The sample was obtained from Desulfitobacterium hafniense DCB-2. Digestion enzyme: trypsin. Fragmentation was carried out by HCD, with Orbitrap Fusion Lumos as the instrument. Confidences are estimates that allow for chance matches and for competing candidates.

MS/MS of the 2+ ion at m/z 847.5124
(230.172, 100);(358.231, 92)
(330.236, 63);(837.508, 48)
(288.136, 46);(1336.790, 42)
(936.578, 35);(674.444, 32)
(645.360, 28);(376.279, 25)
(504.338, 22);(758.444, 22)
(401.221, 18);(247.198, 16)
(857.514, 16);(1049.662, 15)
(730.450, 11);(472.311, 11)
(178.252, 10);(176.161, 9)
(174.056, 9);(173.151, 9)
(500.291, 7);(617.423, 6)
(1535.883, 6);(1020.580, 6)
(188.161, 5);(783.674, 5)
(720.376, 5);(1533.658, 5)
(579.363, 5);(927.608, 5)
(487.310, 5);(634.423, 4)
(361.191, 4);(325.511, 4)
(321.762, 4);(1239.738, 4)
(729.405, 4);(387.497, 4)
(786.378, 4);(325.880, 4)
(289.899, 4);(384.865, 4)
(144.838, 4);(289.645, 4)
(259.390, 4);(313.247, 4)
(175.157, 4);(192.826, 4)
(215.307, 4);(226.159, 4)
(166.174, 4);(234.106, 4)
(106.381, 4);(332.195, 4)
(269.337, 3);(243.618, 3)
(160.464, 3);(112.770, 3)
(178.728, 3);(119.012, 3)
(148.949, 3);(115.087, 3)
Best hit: (+229.16)-QPW(+3.99)IVYGLQK(+229.16)
Match confidence: 90%
Elemental formula: C75[13C]8H130N16[15N]2O19 | Monoisotopic mass: 1692.9969 Da | Mass error: +7.9 ppm | Matched intensity: 76% | Bond coverage: 9 of 9 | Species: Desulfitobacterium hafniense | Observed mass: 1693.010 Da | Stretches of unproven order: none
Explained peaks:
tag ion: 230.172
PW(+3.99) internal: 288.136
a1: 330.236
b1: 358.231
y1: 376.279
PW(+3.99)I internal: 401.221
y2-17: 487.310
PW(+3.99)IV internal: 500.291
y2: 504.338
y3: 617.423
b3: 645.360
y4: 674.444
PW(+3.99)IVYG internal: 720.376
a4: 730.450
b4: 758.444
y5: 837.508
b5: 857.514
y6: 936.578
b6: 1020.580
y7: 1049.662
y8: 1239.738
y9: 1336.790